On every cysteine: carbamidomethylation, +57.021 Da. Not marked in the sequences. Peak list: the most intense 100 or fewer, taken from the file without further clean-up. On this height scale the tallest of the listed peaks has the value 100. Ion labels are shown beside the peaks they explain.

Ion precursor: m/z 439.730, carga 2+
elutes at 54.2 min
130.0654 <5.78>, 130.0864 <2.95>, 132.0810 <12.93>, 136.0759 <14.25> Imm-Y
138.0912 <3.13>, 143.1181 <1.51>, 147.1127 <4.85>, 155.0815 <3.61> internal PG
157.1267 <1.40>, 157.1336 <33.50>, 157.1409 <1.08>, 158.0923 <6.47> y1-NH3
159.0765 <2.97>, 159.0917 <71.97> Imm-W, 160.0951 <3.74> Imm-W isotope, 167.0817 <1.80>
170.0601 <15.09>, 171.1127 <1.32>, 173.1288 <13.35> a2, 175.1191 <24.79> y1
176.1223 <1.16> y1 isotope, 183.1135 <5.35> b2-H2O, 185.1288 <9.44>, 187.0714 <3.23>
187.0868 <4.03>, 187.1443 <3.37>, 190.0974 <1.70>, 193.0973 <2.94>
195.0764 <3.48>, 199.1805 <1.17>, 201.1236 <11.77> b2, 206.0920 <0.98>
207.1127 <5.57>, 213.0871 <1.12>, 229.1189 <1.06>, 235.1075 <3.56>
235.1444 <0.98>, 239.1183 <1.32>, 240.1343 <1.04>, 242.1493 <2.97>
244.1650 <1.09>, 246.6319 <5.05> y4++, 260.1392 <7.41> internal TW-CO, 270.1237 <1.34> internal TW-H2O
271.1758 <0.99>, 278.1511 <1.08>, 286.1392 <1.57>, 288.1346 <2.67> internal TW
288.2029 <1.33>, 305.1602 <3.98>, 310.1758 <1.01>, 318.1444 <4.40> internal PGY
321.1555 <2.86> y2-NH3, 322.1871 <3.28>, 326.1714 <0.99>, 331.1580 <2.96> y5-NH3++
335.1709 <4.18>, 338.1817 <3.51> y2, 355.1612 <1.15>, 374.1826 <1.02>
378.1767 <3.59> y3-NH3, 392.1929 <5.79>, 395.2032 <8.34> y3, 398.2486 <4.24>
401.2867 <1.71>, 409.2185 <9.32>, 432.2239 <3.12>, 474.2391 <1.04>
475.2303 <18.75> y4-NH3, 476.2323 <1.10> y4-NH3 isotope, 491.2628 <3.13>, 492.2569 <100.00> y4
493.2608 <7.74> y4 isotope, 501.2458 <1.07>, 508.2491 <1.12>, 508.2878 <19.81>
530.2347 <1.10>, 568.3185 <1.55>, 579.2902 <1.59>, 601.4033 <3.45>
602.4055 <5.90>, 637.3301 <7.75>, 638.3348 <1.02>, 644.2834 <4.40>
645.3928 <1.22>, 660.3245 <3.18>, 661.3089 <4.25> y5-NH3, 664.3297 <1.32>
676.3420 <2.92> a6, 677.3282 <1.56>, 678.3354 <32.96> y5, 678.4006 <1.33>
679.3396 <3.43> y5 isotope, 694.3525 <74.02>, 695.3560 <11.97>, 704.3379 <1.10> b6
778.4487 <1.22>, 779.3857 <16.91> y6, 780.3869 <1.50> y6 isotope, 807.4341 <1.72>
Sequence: VTWPGYR - 0.99
Chemical formula: C42H59N11O10
Matched intensity: 54%
Residues the ladder does not order: none

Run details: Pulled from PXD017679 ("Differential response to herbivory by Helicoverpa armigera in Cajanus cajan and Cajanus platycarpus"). Source species: Cajanus cajan. Enzyme used for proteolysis: trypsin. Measurements were performed with Q Exactive HF as the instrument.